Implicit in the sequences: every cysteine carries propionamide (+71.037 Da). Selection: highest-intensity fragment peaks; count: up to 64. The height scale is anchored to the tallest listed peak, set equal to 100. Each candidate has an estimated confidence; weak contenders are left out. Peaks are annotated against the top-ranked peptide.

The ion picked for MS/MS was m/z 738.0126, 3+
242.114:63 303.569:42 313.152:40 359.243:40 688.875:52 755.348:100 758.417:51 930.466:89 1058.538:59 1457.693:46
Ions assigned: 758.417 = y7 | 930.466 = y9 | 1058.538 = y11 | 1457.693 = y15 | 242.114 = b2 | 313.152 = b3 | 755.348 = b7
Suggested sequence: [Acetyl]-AQAAAHYPGACGAGDAETGKPR (90%)
Modifications: acetylation on the N-terminus
Formula: C92H142N30O32S
Intensity explained: 77%
Cleavages seen: 6 of 21
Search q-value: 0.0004
Source protein: GDP-mannose 4,6 dehydratase (GMDS, A0AAA9TUZ6)
Position in protein: 2-23
Species: Bos taurus
Neutral mass: 2211.016 Da
Order taken from the database: A1-Q2, A4-Y7, P8-C11, G12-A13, G14-D15, A16-R22

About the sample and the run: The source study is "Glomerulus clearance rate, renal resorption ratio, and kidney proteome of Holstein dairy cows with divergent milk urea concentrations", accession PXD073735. In terms of species, the sample is from Bos taurus. Sample details: strain: German Holstein; material: kidney cortex and medulla; medium: total mixed ration, 15% crude protein. Cleaved with trypsin. Instrument: Q Exactive HF.